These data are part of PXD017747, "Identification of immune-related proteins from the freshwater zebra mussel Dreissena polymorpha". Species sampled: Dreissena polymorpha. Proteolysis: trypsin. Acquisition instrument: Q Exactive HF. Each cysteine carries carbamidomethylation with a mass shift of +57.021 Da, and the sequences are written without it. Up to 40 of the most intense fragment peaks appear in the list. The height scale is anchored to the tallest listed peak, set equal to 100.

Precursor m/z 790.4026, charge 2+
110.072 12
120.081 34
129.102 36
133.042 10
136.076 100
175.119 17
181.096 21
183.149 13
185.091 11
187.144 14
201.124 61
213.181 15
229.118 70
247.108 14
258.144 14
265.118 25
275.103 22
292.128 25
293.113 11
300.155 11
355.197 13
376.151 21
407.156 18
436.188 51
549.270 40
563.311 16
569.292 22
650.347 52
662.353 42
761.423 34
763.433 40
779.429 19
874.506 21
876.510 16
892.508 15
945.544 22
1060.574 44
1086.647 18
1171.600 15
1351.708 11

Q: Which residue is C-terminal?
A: Lysine, i.e. K.

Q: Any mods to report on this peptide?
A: No.

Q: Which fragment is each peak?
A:
* 436.19 = y3 +CEK
* 549.27 = y4 +L
* 662.35 = y5 +L
* 761.42 = y6 +V
* 874.51 = y7 +L
* 945.54 = y8 +A
* 1060.57 = y9 +D
* 229.12 = b2 +VE
* 129.10 = y1-H2O
* 258.14 = y2-H2O
* 1171.60 = y10-NH3
* 201.12 = a2
* 265.12 = EY-CO internal
* 275.10 = EY-H2O internal
* 292.13 = YQ internal
* 293.11 = EY internal
* 300.16 = DAL internal
* 407.16 = YQD internal
* 133.04 = immonium C(cam)
* 136.08 = immonium Y

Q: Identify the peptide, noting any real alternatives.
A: VEYQDALVLLCEK
Confidence: 99%